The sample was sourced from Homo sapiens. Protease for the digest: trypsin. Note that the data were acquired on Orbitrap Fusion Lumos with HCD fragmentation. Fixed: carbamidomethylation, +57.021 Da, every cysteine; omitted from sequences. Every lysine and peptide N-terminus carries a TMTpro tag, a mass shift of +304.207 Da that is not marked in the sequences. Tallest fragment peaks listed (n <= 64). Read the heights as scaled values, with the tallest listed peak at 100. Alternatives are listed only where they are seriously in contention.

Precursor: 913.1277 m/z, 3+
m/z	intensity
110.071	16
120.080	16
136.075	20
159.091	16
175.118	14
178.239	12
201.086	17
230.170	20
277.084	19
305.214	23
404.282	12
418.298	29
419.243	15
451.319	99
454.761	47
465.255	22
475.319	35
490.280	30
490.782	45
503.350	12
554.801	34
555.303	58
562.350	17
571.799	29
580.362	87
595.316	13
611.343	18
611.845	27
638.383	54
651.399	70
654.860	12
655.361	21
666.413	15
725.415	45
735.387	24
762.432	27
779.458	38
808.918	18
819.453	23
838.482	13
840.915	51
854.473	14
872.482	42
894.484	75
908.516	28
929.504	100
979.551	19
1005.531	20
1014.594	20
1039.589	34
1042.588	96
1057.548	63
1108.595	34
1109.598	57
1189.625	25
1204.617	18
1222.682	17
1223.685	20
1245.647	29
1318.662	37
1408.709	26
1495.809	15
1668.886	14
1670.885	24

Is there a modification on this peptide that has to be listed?
Yes. Modification list: oxidation on M8.

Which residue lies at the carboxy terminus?
Lysine, K.

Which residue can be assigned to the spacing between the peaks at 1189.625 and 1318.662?
For a gap of 129.037, the match is glutamate (E), with residue mass 129.043.

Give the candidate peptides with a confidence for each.
1) GIYSFGLM(+15.99)ETNFYDQAEK (0.99)

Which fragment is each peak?
120.08 (imm. F); 136.08 (imm. Y); 201.09 (AE internal); 277.08 (M(+15.99)E internal); 305.21 (intact tag); 451.32 (y1); 475.32 (b2); 562.35 (y2-18); 580.36 (y2); 638.38 (b3); 651.40 (y3); 725.42 (b4); 762.43 (y4-17); 779.46 (y4); 854.47 (b5-18); 872.48 (b5); 894.48 (y5); 929.50 (b6); 1014.59 (a7); 1042.59 (b7); 1057.55 (y6); 1189.63 (b8); 1204.62 (y7); 1318.66 (b9)